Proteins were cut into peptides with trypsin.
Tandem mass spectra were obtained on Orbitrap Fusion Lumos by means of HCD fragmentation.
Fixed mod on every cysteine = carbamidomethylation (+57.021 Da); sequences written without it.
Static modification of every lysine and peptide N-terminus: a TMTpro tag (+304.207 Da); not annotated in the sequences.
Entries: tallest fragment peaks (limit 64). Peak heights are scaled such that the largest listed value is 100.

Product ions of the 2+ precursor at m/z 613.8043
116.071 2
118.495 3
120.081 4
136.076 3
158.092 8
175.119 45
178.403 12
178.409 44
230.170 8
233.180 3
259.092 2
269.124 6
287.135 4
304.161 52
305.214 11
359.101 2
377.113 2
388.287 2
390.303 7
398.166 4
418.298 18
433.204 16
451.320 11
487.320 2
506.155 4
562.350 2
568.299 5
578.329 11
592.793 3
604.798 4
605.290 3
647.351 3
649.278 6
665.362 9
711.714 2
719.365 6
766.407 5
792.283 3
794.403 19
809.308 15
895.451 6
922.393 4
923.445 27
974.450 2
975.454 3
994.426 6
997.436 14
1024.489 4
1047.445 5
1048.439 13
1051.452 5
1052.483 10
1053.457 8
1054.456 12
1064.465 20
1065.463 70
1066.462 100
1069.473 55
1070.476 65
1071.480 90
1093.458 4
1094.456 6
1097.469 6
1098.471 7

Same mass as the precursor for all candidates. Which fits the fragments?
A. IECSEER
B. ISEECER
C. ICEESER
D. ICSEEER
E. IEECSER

Which one? D, ICSEEER. Matched b and y ions: 8 for A, 6 for B, 8 for C, 11 for D and 6 for E.

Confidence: 0.99
Marked peaks: 158.092: y1-NH3, 175.119: y1, 287.135: y2-NH3, 304.161: y2, 305.214: cleaved tag, 359.101: internal-CSE-H2O, 377.113: internal-CSE, 390.303: a1, 418.298: b1, 433.204: y3, 506.155: internal-CSEE, 578.329: b2, 604.798: precursor-H2O^2+, 605.290: precursor-NH3^2+, 647.351: b3-H2O, 649.278: y5, 665.362: b3, 766.407: a4, 792.283: y6-NH3, 794.403: b4, 809.308: y6, 895.451: a5, 923.445: b5, 1024.489: a6, 1052.483: b6